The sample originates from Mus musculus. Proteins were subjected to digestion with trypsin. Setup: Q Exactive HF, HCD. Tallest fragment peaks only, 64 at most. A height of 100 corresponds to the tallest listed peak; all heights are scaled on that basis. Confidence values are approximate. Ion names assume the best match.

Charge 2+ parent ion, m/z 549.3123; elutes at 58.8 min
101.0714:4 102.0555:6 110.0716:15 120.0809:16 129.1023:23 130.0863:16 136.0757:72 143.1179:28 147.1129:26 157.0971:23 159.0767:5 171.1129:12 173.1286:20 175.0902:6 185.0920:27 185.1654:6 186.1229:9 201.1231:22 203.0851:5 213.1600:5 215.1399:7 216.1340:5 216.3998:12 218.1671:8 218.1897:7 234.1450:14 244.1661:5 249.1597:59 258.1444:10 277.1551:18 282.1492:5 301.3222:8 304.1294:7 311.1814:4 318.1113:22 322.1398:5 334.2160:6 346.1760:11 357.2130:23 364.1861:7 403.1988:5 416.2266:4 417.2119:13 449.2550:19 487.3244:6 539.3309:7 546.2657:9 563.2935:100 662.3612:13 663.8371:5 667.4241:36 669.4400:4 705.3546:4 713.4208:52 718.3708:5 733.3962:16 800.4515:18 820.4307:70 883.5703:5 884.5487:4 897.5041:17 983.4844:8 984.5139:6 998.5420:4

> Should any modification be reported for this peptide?
No reportable modification.

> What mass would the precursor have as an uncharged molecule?
The value is 1096.610 Da, the product of (m/z − 1.00728) and 2.

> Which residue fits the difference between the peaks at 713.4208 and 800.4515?
The interval measures 87.0307 and matches serine (S), residue mass 87.0320.

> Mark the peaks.
* 147.1129 = y1+
* 487.3244 = y4+
* 713.4208 = y6+
* 357.2130 = y6++
* 800.4515 = y7+
* 897.5041 = y8+
* 449.2550 = y8++
* 201.1231 = b2+
* 129.1023 = y1-H2O+
* 130.0863 = y1-NH3+
* 173.1286 = a2+
* 102.0555 = immonium E

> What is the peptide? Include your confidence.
{"ISPSPELNLK": 0.99}

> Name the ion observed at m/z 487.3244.
The ion at m/z 487.3244 is y4+, corresponding to the last 4 residues (LNLK), charge 1+.